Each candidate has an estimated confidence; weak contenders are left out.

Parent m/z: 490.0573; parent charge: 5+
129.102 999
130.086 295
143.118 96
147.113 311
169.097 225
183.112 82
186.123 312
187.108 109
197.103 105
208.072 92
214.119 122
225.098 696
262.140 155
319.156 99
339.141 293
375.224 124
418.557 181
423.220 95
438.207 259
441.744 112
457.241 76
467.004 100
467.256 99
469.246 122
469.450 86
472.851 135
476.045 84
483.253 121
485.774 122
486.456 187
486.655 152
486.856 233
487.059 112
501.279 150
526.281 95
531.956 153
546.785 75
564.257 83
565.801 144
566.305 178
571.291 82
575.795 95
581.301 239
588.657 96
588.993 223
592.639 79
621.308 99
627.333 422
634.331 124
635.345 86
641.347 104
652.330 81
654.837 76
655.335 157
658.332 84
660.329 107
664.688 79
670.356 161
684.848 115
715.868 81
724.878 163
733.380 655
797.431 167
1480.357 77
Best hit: SHNVSGTGIKPTHEYARHVLDK
Estimated confidence: 99%
Mods: none
Molecular formula: C106H168N34O33
Calculated mass: 2445.2513 Da
Intensity explained: 66%
Backbone bonds with an ion: 15 of 21
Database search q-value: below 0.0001
Protein match: Titin isoform X1 (LOC113495447, A0A7E5VNR1)
Location: 624-645
Protein's organism: Trichoplusia ni
Precursor neutral mass: 2445.250 Da
What each peak is:
129.102 999 y1-H2O+
130.086 295 y1-NH3+
143.118 96 ?
147.113 311 y1+
169.097 225 internal-VS-H2O
183.112 82 ?
186.123 312 internal-NV-CO
187.108 109 internal-VS
197.103 105 a2+
208.072 92 ?
214.119 122 internal-NV
225.098 696 b2+
262.140 155 y2+
319.156 99 ?
339.141 293 b3+
375.224 124 y3+
418.557 181 ?
423.220 95 y10+++
438.207 259 b4+
441.744 112 ?
457.241 76 ?
467.004 100 ?
467.256 99 ?
469.246 122 ?
469.450 86 ?
472.851 135 ?
476.045 84 ?
483.253 121 ?
485.774 122 ?
486.456 187 precursor-H2O^5
486.655 152 precursor-NH3^5
486.856 233 precursor-NH3^5 M+1
487.059 112 precursor-NH3^5 M+2
501.279 150 y8++
526.281 95 ?
531.956 153 y13+++
546.785 75 ?
564.257 83 b6-H2O+
565.801 144 y9++
566.305 178 y9++ M+1
571.291 82 ?
575.795 95 ?
581.301 239 b12-H2O++
588.657 96 y15+++
588.993 223 ?
592.639 79 ?
621.308 99 ?
627.333 422 ?
634.331 124 y10++
635.345 86 ?
641.347 104 y17+++
652.330 81 ?
654.837 76 ?
655.335 157 ?
658.332 84 b18+++
660.329 107 ?
664.688 79 ?
670.356 161 y18+++
684.848 115 y11++
715.868 81 ?
724.878 163 ?
733.380 655 y12++
797.431 167 y13++
1480.357 77 ?

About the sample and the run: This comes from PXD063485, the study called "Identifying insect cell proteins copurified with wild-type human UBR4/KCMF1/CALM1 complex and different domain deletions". In terms of species, the sample is from Trichoplusia ni. Experimental condition: strain: High Five cells; material: purified recombinant human UBR4/KCMF1/CALM1 complex with copurified insect proteins; extract: HisTrap affinity and size-exclusion purification. Enzyme used for proteolysis: trypsin. How were the spectra acquired? On Orbitrap Exploris 480, using HCD.